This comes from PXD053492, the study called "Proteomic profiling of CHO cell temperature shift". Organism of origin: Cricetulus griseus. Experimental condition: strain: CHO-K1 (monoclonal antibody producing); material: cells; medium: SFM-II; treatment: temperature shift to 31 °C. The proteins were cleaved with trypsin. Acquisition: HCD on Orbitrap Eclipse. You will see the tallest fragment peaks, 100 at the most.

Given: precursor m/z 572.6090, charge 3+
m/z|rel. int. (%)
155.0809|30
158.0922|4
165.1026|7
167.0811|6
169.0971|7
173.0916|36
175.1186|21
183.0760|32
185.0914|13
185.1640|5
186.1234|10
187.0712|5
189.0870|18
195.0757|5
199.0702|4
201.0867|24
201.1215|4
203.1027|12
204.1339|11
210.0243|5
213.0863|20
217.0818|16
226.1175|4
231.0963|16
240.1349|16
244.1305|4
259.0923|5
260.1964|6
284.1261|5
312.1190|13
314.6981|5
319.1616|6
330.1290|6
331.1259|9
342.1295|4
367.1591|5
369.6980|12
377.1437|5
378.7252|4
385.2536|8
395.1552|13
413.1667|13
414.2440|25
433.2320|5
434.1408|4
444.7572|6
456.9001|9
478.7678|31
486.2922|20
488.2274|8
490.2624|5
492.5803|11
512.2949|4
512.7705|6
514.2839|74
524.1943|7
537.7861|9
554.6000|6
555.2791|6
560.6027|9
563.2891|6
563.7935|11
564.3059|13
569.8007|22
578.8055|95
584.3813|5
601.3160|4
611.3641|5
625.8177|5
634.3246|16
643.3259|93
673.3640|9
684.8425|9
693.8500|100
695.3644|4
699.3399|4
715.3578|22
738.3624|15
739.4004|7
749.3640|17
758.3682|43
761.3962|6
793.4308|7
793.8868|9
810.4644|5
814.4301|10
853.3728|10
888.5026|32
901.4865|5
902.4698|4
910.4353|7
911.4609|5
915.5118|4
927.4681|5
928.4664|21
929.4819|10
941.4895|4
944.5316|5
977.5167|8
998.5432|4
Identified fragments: y1 +R (175.12), y3 +PL (385.25), y5 2+ +SR (314.70), y6 2+ +Q (378.73), y7 2+ +A (414.24), y8 2+ +E (478.77), y9 2+ +A (514.28), y10 2+ +E (578.81), y11 2+ +E (643.33), y12 2+ +T (693.85), y13 2+ +E (758.37), y14 2+ +A (793.89), b2 +EA (201.09), b3 +E (330.13), y1-NH3 (158.09), y5-NH3 (611.36), y7-NH3 (810.46), y10-H2O 2+ (569.80), y11-H2O 2+ (634.32), y12-H2O 2+ (684.84), y13-H2O 2+ (749.36), b2-H2O (183.08), b3-H2O (312.12), b4-H2O (413.17), a2 (173.09), internal ET-CO (203.10), internal ET-H2O (213.09), internal ET (231.10), internal EE (259.09)
Possible sequences:
- EAETEEAEAQSRPLR (confidence 99%)
Modifications: none
Calculated monoisotopic mass: 1714.8122 Da
Precursor mass error: -4.1 ppm
Matched intensity: 56%
Bond coverage: 12 of 14
From protein: Phostensin (Ppp1r18, G3HQQ2)
Protein positions: 372-386
Species: Cricetulus griseus